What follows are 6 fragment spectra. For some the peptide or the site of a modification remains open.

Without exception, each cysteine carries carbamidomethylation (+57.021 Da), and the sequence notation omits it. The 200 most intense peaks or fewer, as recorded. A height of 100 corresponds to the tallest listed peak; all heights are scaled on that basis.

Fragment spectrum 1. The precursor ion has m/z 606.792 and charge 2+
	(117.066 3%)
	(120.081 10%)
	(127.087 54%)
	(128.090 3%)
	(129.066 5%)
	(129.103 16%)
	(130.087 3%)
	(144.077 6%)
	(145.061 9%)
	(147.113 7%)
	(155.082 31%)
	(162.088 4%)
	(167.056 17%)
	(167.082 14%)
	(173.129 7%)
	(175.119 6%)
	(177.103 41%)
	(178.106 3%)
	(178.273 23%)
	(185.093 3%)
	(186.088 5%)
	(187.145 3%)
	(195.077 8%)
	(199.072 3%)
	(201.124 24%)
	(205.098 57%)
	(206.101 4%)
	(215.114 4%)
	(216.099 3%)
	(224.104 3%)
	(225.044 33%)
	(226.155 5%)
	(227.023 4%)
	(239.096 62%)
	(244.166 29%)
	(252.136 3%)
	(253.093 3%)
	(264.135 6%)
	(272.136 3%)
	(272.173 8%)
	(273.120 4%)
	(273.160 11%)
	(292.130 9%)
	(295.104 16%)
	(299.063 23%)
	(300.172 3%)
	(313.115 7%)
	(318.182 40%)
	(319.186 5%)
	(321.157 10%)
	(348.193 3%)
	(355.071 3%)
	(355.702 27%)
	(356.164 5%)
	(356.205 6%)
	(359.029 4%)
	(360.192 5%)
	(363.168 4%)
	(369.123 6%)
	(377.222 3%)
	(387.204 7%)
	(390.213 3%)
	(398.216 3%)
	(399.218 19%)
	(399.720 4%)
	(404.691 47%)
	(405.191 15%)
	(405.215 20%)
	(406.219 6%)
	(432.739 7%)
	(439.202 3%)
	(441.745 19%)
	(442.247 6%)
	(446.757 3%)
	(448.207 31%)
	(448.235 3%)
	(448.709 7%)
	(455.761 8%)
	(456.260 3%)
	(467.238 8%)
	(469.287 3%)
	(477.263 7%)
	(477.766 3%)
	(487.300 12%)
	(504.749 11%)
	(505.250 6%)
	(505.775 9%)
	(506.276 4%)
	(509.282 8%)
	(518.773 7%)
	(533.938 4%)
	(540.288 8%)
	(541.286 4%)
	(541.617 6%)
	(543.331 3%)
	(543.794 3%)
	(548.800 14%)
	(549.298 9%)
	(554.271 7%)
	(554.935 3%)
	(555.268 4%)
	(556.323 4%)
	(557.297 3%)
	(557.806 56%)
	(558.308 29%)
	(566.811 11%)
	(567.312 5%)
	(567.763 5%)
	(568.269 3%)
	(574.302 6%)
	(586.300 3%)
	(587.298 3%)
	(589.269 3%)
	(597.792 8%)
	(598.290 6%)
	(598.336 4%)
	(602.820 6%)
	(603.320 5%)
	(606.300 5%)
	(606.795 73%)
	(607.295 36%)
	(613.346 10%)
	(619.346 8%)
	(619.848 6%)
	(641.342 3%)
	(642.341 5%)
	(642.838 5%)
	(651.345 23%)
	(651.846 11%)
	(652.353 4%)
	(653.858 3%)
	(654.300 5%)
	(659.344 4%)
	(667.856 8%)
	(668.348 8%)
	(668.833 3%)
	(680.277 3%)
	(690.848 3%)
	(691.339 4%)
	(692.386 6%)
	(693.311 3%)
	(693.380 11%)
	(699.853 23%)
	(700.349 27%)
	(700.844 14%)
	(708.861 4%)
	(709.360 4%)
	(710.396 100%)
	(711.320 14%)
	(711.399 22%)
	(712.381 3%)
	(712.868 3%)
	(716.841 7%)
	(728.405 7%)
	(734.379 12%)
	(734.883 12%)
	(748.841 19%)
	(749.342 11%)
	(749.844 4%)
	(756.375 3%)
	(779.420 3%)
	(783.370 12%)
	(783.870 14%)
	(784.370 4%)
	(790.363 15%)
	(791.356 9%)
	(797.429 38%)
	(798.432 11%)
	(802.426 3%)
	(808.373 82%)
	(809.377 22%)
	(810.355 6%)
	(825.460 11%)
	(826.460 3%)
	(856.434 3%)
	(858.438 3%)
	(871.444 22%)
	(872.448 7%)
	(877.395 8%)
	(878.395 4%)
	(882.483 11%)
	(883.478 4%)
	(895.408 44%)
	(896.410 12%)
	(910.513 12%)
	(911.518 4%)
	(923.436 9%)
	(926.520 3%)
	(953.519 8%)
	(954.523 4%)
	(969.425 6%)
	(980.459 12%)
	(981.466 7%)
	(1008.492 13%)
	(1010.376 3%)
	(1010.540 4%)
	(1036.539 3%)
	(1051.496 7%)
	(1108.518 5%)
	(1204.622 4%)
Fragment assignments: 117.066 is internal GS-CO | 120.081 is Imm-F | 127.087 is internal PG-CO | 128.090 is internal PG-CO isotope | 129.103 is y1-H2O | 130.087 is y1-NH3 | 145.061 is internal GS | 147.113 is y1 | 155.082 is internal PG | 167.082 is internal SP-H2O | 173.129 is internal LS-CO | 177.103 is a2 | 178.106 is a2 isotope | 185.093 is internal SP | 201.124 is internal LS | 205.098 is b2 | 206.101 is b2 isotope | 226.155 is y2-H2O | 244.166 is y2 | 300.172 is b3-H2O | 318.182 is b3 | 319.186 is b3 isotope | 348.193 is internal FLS | 355.702 is y7-H3PO4++ | 356.164 is y6++ | 356.205 is y7-H3PO4++ isotope | 377.222 is a4 | 387.204 is b4-H2O | 398.216 is internal PGSR | 399.218 is y8-H3PO4++ | 399.720 is y8-H3PO4++ isotope | 404.691 is y7++ | 405.191 is y7++ isotope | 405.215 is b4 | 406.219 is b4 isotope | 439.202 is y8-H2O++ | 448.207 is y8++ | 448.709 is y8++ isotope | 455.761 is y9-H3PO4++ | 456.260 is y9-H3PO4++ isotope | 469.287 is y4-H3PO4 | 504.749 is y9++ | 505.250 is y9++ isotope | 556.323 is y5-H3PO4 | 557.806 is parent-H3PO4++ | 558.308 is parent-H3PO4++ isotope | 597.792 is parent-H2O++ | 598.290 is parent-H2O++ isotope | 606.795 is parent++ | 607.295 is parent++ isotope | 613.346 is y6-H3PO4 | 654.300 is y5 | 693.311 is y6-H2O | 710.396 is y7-H3PO4 | 711.320 is y6 | 711.399 is y7-H3PO4 isotope | 790.363 is y7-H2O | 791.356 is y7-H2O isotope | 797.429 is y8-H3PO4 | 798.432 is y8-H3PO4 isotope | 802.426 is b8 | 808.373 is y7 | 809.377 is y7 isotope | 871.444 is b9-H3PO4 | 872.448 is b9-H3PO4 isotope | 877.395 is y8-H2O | 878.395 is y8-H2O isotope | 895.408 is y8 | 896.410 is y8 isotope | 910.513 is y9-H3PO4 | 911.518 is y9-H3PO4 isotope | 969.425 is b9 | 1008.492 is y9
Ranking:
#1 GFLSPGSRS(+79.97)PK (confidence 50%)
#2 GFLSPGS(+79.97)RSPK (confidence 45%)
These differ only in where the modification sits.
Precursor neutral mass: 1211.569 Da

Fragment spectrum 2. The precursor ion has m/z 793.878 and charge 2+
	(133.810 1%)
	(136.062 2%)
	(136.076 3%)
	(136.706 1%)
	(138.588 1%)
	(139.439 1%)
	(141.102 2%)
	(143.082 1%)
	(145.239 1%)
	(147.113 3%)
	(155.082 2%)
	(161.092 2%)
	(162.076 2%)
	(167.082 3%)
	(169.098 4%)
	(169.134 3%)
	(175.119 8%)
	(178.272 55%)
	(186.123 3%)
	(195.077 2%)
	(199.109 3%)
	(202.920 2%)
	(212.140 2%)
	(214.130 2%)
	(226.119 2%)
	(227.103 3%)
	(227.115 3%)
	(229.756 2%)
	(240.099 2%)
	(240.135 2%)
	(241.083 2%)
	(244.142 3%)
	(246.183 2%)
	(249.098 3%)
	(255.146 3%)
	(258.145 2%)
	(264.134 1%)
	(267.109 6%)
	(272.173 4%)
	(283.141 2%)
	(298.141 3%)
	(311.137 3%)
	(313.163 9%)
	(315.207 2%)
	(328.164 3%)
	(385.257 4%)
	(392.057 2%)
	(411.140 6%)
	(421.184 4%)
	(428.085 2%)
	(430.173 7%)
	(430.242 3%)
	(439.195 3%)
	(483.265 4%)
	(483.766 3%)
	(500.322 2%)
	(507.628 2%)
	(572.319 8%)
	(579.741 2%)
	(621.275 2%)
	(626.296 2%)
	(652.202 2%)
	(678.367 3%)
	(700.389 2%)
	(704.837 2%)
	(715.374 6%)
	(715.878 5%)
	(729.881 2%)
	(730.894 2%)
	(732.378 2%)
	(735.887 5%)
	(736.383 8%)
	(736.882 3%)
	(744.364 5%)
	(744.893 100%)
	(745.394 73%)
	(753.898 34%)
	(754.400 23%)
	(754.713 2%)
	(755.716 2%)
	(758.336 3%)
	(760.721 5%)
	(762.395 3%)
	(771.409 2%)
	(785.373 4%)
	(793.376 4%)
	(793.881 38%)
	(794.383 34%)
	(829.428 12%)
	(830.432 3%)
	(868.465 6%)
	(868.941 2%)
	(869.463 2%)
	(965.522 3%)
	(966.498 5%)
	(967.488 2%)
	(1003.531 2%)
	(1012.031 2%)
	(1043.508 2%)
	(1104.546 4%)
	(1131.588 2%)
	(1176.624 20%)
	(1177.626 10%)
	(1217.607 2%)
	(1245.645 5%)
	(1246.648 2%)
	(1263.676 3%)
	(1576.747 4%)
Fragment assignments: 175.119 is y1 | 227.115 is b2-NH3 | 244.142 is b2 | 255.146 is y2-NH3 | 272.173 is y2 | 313.163 is b3-H3PO4 | 385.257 is y3 | 411.140 is b3 | 621.275 is b5 | 732.378 is y6 | 744.893 is parent-H3PO4++ | 745.394 is parent-H3PO4++ isotope | 758.336 is b6 | 785.373 is parent-NH3++ | 793.881 is parent++ | 794.383 is parent++ isotope | 829.428 is y7 | 830.432 is y7 isotope | 1176.624 is y10 | 1177.626 is y10 isotope | 1217.607 is b11-H3PO4 | 1245.645 is y11-H3PO4 | 1246.648 is y11-H3PO4 isotope
Ranking:
#1 SRS(+79.97)PLHPMSEIPR (confidence 98%)
Calculated monoisotopic mass: 1585.7436 Da; Share of listed intensity explained: 51%; Precursor neutral mass: 1585.741 Da; Residues whose order the peaks leave open: S1-R2, P4-L5, M8-E10

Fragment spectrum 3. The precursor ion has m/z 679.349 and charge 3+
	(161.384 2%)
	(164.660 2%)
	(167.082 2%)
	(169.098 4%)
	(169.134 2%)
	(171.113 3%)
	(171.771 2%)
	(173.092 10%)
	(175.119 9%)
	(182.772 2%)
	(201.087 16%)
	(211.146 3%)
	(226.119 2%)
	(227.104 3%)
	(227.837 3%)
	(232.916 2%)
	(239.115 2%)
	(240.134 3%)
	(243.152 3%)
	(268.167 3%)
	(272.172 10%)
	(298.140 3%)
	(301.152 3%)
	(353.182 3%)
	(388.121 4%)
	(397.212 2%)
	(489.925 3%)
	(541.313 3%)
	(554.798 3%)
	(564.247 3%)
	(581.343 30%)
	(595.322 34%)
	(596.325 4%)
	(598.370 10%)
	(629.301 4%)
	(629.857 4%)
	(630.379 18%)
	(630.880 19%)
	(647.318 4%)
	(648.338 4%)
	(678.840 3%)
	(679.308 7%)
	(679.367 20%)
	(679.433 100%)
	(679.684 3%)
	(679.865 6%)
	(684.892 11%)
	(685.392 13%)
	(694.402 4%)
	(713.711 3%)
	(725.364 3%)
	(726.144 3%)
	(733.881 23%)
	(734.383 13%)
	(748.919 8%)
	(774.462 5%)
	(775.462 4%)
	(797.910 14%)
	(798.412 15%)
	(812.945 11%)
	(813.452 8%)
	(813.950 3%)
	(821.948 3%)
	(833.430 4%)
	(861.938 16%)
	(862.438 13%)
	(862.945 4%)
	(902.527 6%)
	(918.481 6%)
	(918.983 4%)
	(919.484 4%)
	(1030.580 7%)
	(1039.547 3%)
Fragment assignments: no ion series assigned
Ranking: no reliable match
Precursor neutral mass: 2035.025 Da

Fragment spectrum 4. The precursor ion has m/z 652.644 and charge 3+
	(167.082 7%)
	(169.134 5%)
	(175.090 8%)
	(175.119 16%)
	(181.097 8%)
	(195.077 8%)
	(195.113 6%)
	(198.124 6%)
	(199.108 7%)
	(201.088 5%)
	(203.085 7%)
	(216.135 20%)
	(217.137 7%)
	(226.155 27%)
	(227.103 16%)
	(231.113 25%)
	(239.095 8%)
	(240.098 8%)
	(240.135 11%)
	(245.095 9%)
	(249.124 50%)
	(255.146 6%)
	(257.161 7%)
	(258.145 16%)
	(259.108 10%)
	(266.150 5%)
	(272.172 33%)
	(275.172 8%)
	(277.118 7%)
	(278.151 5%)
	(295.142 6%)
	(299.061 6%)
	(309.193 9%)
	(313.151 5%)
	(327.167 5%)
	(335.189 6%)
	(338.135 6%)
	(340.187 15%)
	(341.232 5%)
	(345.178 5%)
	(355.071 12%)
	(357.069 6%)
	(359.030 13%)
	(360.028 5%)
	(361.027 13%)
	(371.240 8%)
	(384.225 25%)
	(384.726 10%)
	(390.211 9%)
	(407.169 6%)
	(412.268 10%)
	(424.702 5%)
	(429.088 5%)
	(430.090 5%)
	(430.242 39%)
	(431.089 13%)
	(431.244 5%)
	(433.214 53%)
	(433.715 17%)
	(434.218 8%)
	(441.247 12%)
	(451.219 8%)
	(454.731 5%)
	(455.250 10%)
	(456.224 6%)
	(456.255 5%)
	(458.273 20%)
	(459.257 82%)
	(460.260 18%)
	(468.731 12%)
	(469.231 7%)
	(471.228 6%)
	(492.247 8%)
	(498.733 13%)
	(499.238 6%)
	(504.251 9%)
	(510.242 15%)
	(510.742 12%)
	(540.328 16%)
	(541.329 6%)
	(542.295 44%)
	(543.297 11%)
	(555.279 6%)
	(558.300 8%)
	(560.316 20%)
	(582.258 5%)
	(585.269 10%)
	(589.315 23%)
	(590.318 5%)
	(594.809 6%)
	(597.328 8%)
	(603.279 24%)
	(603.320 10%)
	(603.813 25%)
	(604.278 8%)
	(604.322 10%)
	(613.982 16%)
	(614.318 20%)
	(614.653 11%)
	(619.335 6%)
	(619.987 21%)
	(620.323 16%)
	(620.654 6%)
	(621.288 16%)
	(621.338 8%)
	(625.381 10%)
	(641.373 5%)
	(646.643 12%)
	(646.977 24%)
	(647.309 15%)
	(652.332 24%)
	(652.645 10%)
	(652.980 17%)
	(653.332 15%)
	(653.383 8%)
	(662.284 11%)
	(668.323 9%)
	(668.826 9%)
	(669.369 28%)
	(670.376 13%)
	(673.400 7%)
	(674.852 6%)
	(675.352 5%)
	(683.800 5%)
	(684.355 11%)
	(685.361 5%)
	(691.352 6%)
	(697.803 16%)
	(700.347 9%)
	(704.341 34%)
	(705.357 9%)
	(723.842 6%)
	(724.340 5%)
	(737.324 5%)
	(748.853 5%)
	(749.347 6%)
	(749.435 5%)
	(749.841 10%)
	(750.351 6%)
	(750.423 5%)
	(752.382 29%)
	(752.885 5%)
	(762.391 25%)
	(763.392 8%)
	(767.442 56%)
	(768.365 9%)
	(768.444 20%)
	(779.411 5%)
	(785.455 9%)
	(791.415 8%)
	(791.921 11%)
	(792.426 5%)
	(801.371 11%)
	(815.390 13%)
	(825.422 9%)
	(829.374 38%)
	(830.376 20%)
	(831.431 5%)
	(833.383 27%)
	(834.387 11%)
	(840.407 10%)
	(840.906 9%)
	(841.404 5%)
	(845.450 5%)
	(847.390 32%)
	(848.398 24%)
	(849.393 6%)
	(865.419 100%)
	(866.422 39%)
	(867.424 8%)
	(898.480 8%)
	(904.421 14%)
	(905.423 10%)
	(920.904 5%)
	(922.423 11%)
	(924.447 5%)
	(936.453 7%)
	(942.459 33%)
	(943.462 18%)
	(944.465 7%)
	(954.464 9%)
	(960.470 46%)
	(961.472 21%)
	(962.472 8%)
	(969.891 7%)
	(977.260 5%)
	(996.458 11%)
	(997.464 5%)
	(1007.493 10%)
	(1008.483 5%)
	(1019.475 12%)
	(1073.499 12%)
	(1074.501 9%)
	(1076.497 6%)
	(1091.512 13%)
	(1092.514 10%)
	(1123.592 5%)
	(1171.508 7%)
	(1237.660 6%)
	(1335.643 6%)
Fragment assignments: 198.124 is internal SK-H2O | 199.108 is internal EP-CO | 216.135 is internal SK | 217.137 is internal SK isotope | 226.155 is internal PK | 227.103 is internal EP | 249.124 is a2 | 257.161 is y2-H2O | 258.145 is y2-NH3 | 259.108 is b2-H2O | 275.172 is y2 | 277.118 is b2 | 295.142 is internal PSQ-H2O | 313.151 is internal PSQ | 340.187 is internal PEL | 345.178 is y3-NH3 | 384.225 is y7-H3PO4++ | 384.726 is y7-H3PO4++ isotope | 407.169 is internal PKT(+79.97) | 424.702 is y7-NH3++ | 433.214 is y7++ | 433.715 is y7++ isotope | 434.218 is y7++ 2nd isotope | 441.247 is y4-H2O | 459.257 is y4 | 460.260 is y4 isotope | 469.231 is internal EPEL | 471.228 is internal PELM | 492.247 is b4 | 498.733 is y8++ | 499.238 is y8++ isotope | 542.295 is y5-H3PO4 | 543.297 is y5-H3PO4 isotope | 555.279 is y9++ | 603.279 is b5-H2O | 604.278 is b5-H2O isotope | 619.335 is y11-H3PO4++ | 619.987 is parent-H3PO4+++ | 620.323 is parent-H3PO4+++ isotope | 620.654 is parent-H3PO4+++ 2nd isotope | 621.288 is b5 | 646.643 is parent-H2O+++ | 646.977 is parent-NH3+++ | 647.309 is parent-NH3+++ isotope | 652.645 is parent+++ | 652.980 is parent+++ isotope | 668.323 is y11++ | 668.826 is y11++ isotope | 723.842 is y12-H2O++ | 724.340 is y12-H2O++ isotope | 749.347 is b12++ | 767.442 is y7-H3PO4 | 768.365 is y6 | 768.444 is y7-H3PO4 isotope | 791.415 is y14-H3PO4++ | 791.921 is y14-H3PO4++ isotope | 792.426 is y14-H3PO4++ 2nd isotope | 829.374 is b7-H2O | 830.376 is b7-H2O isotope | 840.407 is y14++ | 840.906 is y14++ isotope | 841.404 is y14++ 2nd isotope | 847.390 is b7 | 848.398 is b7 isotope | 849.393 is b7 2nd isotope | 865.419 is y7 | 866.422 is y7 isotope | 867.424 is y7 2nd isotope | 898.480 is y8-H3PO4 | 942.459 is b8-H2O | 943.462 is b8-H2O isotope | 944.465 is b8-H2O 2nd isotope | 960.470 is b8 | 961.472 is b8 isotope | 962.472 is b8 2nd isotope | 996.458 is y8 | 997.464 is y8 isotope | 1073.499 is b9-H2O | 1074.501 is b9-H2O isotope | 1091.512 is b9 | 1092.514 is b9 isotope | 1237.660 is y11-H3PO4 | 1335.643 is y11
Ranking:
#1 EFSKEPELMPKT(+79.97)PSQK (confidence 95%)
Calculated monoisotopic mass: 1954.9111 Da; Share of listed intensity explained: 53%; Precursor neutral mass: 1954.910 Da; Residues whose order the peaks leave open: E1-F2, S3-K4, P6-E7, K11-T12, P13-S14, Q15-K16

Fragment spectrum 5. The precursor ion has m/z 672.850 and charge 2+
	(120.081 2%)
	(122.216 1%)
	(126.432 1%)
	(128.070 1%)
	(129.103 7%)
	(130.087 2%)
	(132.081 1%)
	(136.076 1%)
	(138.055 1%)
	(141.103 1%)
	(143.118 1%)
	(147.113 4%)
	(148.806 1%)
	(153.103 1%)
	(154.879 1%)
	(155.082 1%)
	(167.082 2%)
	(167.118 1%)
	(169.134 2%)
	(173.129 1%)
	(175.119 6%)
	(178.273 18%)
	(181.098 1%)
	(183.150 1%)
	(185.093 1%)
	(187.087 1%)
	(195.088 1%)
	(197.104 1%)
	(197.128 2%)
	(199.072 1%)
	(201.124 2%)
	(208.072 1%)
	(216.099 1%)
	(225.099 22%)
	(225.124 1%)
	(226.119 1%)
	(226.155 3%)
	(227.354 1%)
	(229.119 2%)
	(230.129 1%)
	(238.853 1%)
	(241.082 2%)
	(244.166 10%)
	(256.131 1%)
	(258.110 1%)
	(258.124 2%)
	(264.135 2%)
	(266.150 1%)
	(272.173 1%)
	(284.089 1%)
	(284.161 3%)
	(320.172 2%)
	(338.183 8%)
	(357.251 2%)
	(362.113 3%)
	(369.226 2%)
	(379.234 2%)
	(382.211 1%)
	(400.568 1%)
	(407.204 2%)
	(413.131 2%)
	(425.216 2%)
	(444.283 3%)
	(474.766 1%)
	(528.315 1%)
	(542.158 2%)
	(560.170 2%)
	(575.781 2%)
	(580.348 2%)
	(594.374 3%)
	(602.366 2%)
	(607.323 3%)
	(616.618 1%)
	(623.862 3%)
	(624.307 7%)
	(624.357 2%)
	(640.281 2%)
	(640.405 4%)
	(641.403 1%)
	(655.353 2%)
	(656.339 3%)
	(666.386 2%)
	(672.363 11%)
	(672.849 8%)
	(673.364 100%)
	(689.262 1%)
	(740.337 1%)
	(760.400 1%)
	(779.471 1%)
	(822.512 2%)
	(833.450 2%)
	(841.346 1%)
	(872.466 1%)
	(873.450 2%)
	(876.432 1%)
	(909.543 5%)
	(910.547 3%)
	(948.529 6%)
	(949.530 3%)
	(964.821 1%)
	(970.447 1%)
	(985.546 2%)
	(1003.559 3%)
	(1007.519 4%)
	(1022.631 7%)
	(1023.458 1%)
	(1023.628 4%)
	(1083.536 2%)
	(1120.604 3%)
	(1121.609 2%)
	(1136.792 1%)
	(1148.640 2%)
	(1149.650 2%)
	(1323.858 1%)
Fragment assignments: 129.103 is y1-H2O | 130.087 is y1-NH3 | 147.113 is y1 | 197.104 is a2 | 225.099 is b2 | 226.155 is y2-H2O | 244.166 is y2 | 266.150 is internal PVS-H2O | 284.161 is internal PVS | 320.172 is b3-H2O | 338.183 is b3 | 357.251 is y3 | 407.204 is b4-H2O | 425.216 is b4 | 444.283 is y4 | 580.348 is y11-H3PO4++ | 607.323 is b6-H3PO4 | 623.862 is parent-H3PO4++ | 624.357 is parent-H3PO4++ isotope | 640.405 is y6 | 641.403 is y6 isotope | 672.849 is parent++ | 822.512 is y8-H3PO4 | 909.543 is y9-H3PO4 | 910.547 is y9-H3PO4 isotope | 970.447 is b9-H2O | 1003.559 is b10-H3PO4 | 1007.519 is y9 | 1022.631 is y10-H3PO4 | 1023.628 is y10-H3PO4 isotope | 1083.536 is b10-H2O | 1120.604 is y10 | 1121.609 is y10 isotope
Ranking:
#1 SHLSIS(+79.97)PVSLPK (confidence 99%)
Calculated monoisotopic mass: 1343.6850 Da; Share of listed intensity explained: 34%; Precursor neutral mass: 1343.685 Da; Residues whose order the peaks leave open: S1-H2, I5-S6, P7-V8

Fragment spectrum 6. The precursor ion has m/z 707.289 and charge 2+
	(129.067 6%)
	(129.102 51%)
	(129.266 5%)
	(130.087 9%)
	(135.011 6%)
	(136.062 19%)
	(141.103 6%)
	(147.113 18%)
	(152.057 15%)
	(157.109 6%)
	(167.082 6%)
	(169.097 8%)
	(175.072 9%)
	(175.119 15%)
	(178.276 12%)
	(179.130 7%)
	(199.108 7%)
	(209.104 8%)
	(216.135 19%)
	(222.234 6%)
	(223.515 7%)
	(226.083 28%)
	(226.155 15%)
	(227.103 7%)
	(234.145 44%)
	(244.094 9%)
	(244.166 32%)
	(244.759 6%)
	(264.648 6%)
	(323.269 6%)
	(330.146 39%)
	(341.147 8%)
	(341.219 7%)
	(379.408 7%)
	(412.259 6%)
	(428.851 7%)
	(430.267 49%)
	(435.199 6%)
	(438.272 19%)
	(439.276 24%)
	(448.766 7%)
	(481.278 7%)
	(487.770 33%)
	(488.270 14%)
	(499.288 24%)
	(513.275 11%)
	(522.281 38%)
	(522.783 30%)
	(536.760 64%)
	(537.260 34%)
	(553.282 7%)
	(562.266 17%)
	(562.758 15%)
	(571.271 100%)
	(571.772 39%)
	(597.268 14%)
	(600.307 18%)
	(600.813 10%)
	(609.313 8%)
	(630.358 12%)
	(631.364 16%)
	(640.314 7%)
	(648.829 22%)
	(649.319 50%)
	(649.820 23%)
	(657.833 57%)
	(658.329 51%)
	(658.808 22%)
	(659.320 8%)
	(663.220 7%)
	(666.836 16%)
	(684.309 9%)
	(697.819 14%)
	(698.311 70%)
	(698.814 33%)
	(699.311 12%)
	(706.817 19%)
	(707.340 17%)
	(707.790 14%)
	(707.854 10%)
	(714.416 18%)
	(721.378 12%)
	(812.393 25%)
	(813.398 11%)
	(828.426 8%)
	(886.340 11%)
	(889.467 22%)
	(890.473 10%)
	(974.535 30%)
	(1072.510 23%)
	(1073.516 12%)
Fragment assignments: 129.102 is y1-H2O | 130.087 is y1-NH3 | 147.113 is y1 | 175.072 is b2 | 216.135 is y2-H2O | 234.145 is y2 | 244.094 is b3-H3PO4 | 341.147 is b4-H3PO4 | 412.259 is y4-H2O | 430.267 is y4 | 487.770 is y9-H3PO4++ | 488.270 is y9-H3PO4++ isotope | 499.288 is y5-H3PO4 | 536.760 is y9++ | 537.260 is y9++ isotope | 571.271 is y10-H3PO4++ | 571.772 is y10-H3PO4++ isotope | 597.268 is y5 | 714.416 is y7-H3PO4 | 812.393 is y7 | 813.398 is y7 isotope | 886.340 is b8-H3PO4 | 974.535 is y9-H3PO4 | 1072.510 is y9 | 1073.516 is y9 isotope
Ranking:
#1 SSS(+79.97)PYSKS(+79.97)PVSK (confidence 98%)
Calculated monoisotopic mass: 1412.5626 Da; Share of listed intensity explained: 39%; Precursor neutral mass: 1412.563 Da; Residues whose order the peaks leave open: P4-Y5, S6-K7, P9-V10

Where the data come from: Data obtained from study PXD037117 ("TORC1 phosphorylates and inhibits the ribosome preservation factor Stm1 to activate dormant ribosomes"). Organisms in this study: Saccharomyces cerevisiae and Homo sapiens. Note that the instrument was Orbitrap Fusion Lumos.